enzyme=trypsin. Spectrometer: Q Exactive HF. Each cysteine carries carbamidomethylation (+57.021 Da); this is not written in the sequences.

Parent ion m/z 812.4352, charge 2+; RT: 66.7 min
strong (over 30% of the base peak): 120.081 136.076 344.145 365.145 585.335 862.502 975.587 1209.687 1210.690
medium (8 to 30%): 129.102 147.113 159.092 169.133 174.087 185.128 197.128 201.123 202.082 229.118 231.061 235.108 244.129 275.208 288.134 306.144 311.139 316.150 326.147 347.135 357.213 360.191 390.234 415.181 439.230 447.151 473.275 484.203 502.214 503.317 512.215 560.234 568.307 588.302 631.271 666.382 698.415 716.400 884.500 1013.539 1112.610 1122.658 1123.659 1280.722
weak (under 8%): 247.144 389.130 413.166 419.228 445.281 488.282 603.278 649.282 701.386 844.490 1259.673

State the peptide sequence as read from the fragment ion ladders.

Since the precursor at m/z 812.4352 has charge 2+, its neutral mass is 1622.856 Da.

In the y series, reading runs from the C-terminus and begins at water plus a proton (19.018):
y1 147.113: +128.095 = K
y2 275.208: +128.095 = K
y3 390.234: +115.026 = D
y4 503.317: +113.083 = L/I
y5 666.382: +163.065 = Y
y7 862.502: +196.120 = a mass that would fit P + V
y8 975.587: +113.085 = L/I
y9 1122.658: +147.071 = F
y10 1209.687: +87.029 = S
y11 1280.722: +71.035 = A
MH+ minus the last y ion: 343.14 = a gap, not read here

The b series goes from the N-terminus, and its starting value is a proton (1.007):
b2 231.061: +230.054 = a gap consistent with D + D
b3 344.145: +113.084 = L/I
b4 415.181: +71.036 = A
b5 502.214: +87.033 = S
b6 649.282: +147.068 = F

Together the steps give <gap 230.054>LASFL<gap 196.120>YLDKK, with each open stretch written as its mass. L is written for L/I.

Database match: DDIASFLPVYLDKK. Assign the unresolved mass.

- DD: calculated 230.054, observed 230.054
- PV: calculated 196.121, observed 196.120
The peptide's calculated mass is 1622.856 Da.

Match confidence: secure
Peak assignments: 120.08: imm F, 129.10: y1-H2O, 136.08: imm Y, 147.11: y1, 169.13: internal PV-CO, 185.13: internal IA, 197.13: internal PV, 201.12: internal DI-CO, 229.12: internal DI, 231.06: b2, 235.11: internal SF, 244.13: internal DK, 275.21: y2, 288.13: internal ASF-H2O, 306.14: internal ASF, 316.15: a3, 344.15: b3, 357.21: internal LDK, 360.19: internal PVY, 390.23: y3, 415.18: b4, 419.23: internal IASF, 473.28: internal LPVY, 484.20: b5-H2O, 502.21: b5, 503.32: y4, 588.30: internal PVYLD, 631.27: b6-H2O, 649.28: b6, 666.38: y5, 716.40: internal PVYLDK, 844.49: y7-H2O, 862.50: y7, 975.59: y8, 1122.66: y9, 1123.66: y9 M+1, 1209.69: y10, 1210.69: y10 M+1, 1280.72: y11